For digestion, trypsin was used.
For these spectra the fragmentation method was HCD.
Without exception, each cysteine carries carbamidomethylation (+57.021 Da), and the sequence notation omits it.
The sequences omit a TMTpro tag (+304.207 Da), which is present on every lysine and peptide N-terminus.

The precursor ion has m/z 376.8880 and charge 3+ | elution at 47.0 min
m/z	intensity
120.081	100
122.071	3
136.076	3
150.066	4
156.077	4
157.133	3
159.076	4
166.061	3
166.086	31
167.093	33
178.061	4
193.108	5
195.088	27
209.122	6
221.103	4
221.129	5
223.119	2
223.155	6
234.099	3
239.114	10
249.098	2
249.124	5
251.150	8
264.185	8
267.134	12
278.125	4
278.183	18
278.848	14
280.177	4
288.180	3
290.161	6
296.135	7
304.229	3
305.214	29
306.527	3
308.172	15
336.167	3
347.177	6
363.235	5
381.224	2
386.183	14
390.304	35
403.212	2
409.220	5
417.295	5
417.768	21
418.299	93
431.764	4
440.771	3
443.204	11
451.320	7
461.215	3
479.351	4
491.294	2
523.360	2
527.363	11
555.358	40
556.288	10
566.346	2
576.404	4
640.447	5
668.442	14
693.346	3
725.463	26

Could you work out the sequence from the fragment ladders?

A neutral mass of 1127.642 Da follows from the precursor at m/z 376.8880 with charge 3+.

y ions: C-terminus first, starting mass water plus a proton (19.018):
y1 166.086: +147.068 = F
y2 267.134: +101.048 = T
y4 461.215: +194.081 = a gap, perhaps G + H
Spacing between the final y ion and MH+: 667.43 = unidentified residues

b ladder (N-terminus first), start = proton (1.007):
b1 418.299: +417.292 = L/I with the terminal +304.21
b2 555.358: +137.059 = H
b3 668.442: +113.084 = L/I
b4 725.463: +57.021 = G
Gap between the last b ion and the whole peptide (MH+, less water): 385.18 = unidentified residues

Across the two ladders, b 725.463 to the complement of y 267.134: 137.06 = H

With a calculated mass of 1127.641 Da, LHLGHTF is the matched peptide. Caveat: nothing in these steps tells L from I.

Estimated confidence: very strong, 98%
Fragment annotation: y_1 166.09 | y_2 267.13 | y_4 461.22 | b_1 418.30 | b_2 555.36 | b_2^2 278.18 | b_3 668.44 | b_4 725.46 | b_4^2 363.24 | b_5^2 431.76 | y_2-H2O 249.12 | y_3-H2O 386.18 | y_4-H2O 443.20 | y_5-H2O 556.29 | y_6-H2O 693.35 | y_6-H2O^2 347.18 | a_1 390.30 | a_2 527.36 | a_3 640.45 | int GH-CO 167.09 | int GH 195.09 | int HT-H2O 221.10 | int HL-CO 223.16 | int HT 239.11 | int HL 251.15 | int GHT-H2O 278.13 | int GHT 296.14 | int HLG 308.17 | int LGHT 409.22 | immonium F 120.08 | intact tag 305.21